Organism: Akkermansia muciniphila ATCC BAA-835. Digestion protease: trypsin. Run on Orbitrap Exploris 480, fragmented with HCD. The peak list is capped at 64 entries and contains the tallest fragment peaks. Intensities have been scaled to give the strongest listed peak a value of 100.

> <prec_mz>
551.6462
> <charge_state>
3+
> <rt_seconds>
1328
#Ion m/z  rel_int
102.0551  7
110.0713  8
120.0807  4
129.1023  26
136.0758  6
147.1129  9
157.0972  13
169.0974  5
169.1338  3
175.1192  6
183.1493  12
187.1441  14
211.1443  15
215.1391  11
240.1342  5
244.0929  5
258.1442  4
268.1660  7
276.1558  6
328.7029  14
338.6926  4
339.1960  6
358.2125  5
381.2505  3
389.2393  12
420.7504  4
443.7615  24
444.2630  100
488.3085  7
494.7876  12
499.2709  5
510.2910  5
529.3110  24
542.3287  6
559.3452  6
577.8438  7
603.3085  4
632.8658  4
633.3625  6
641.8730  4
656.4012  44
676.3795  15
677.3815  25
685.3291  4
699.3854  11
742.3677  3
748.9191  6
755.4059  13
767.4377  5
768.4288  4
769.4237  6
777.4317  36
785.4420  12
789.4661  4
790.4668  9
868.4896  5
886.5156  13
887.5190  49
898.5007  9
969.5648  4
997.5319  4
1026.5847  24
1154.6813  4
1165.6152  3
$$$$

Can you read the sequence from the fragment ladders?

Precursor m/z = 551.6462, charge = 3+, neutral mass = 1651.917 Da.

For the y series, read from the C-terminus and start from water plus a proton (19.018):
y1 147.1129: +128.0951 = K
y2 276.1558: +129.0429 = E
y3 389.2393: +113.0835 = L/I
y4 488.3085: +99.0692 = V
y5 559.3452: +71.0367 = A
y6 656.4012: +97.0560 = P
y7 785.4420: +129.0408 = E
y9 969.5648: +184.1228 = tentatively A + L/I, order unknown
y10 1026.5847: +57.0199 = G
y11 1154.6813: +128.0966 = K
Gap from the last y ion to MH+: 498.24 = an unassigned stretch

b series, N-terminal end first, starting from the mass of a proton (1.007):
b? 157.0972: +156.0899 = tentatively R, or G + V, order unknown
b? 755.4059: +598.3087 = an unassigned stretch
b? 868.4896: +113.0837 = L/I
b? 997.5319: +129.0423 = E
b? 1165.6152: +168.0833 = tentatively A + P, order unknown

Between the cleavages of b 157.0972 and y 1154.6813, by the precursor mass: 342.15 = an unassigned stretch
Between the cleavages of b 755.4059 and y 969.5648, by the precursor mass: 71.04 = A

From these steps alone: <gap 156.0899><gap 342.15>KGALEPAVLEK. L = Leu or Ile.

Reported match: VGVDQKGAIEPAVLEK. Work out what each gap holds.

156.0899 Da is VG, whose residues add up to 156.090.
342.15 Da is VDQ, whose residues add up to 342.154.
The peptide's calculated mass is 1651.914 Da.

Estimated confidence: 0.99
Peak assignments: [(102.06, "Imm-E"), (129.10, "a2"), (147.11, "y1"), (157.10, "b2"), (169.10, "internal PA"), (244.09, "internal DQ"), (258.14, "y2-H2O"), (268.17, "internal PAV"), (276.16, "y2"), (328.70, "y6²⁺"), (381.25, "internal PAVL"), (389.24, "y3"), (488.31, "y4"), (499.27, "b10²⁺"), (510.29, "internal PAVLE"), (559.35, "y5"), (577.84, "y11²⁺"), (632.87, "y12-H2O²⁺"), (633.36, "y12-NH3²⁺"), (641.87, "y12²⁺"), (656.40, "y6"), (699.39, "y13²⁺"), (748.92, "y14²⁺"), (755.41, "b8"), (767.44, "y7-H2O"), (777.43, "y15²⁺"), (785.44, "y7"), (868.49, "b9"), (969.56, "y9"), (997.53, "b10"), (1026.58, "y10"), (1154.68, "y11"), (1165.62, "b12")]
Looks chimeric with: LTPLFPKER/2 at m/z 550.83, with y1 175.12, b2 215.14, y4 529.31, y5 676.38, y6 789.47, y7 886.52